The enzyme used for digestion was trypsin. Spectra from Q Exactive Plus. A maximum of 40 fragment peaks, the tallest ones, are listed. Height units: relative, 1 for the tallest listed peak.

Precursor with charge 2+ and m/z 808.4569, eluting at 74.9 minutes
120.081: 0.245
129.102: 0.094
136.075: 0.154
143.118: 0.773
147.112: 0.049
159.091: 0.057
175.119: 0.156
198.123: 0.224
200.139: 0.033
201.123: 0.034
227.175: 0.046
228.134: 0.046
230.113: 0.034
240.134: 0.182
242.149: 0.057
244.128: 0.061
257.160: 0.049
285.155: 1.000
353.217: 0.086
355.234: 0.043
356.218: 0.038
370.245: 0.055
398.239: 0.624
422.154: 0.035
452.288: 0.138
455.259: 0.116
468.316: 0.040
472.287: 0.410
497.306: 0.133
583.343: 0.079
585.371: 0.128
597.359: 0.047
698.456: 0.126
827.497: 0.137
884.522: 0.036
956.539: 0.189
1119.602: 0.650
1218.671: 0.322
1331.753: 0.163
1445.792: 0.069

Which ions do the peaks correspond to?
175.119 is y1, 472.287 is y4, 585.371 is y5, 698.456 is y6, 827.497 is y7, 956.539 is y8, 1119.602 is y9, 1218.671 is y10, 1331.753 is y11, 1445.792 is y12, 285.155 is b2, 398.239 is b3, 497.306 is b4, 455.259 is y4-NH3, 143.118 is a1, 257.160 is a2, 370.245 is a3, 200.139 is int NL-CO, 201.123 is int SI, 227.175 is int LL, 228.134 is int NL, 356.218 is int ELL, 422.154 is int YEE, 136.075 is Imm-Y

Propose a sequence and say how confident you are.
1. [Carbamidomethyl]-LNLVYEELLPSIR, 90%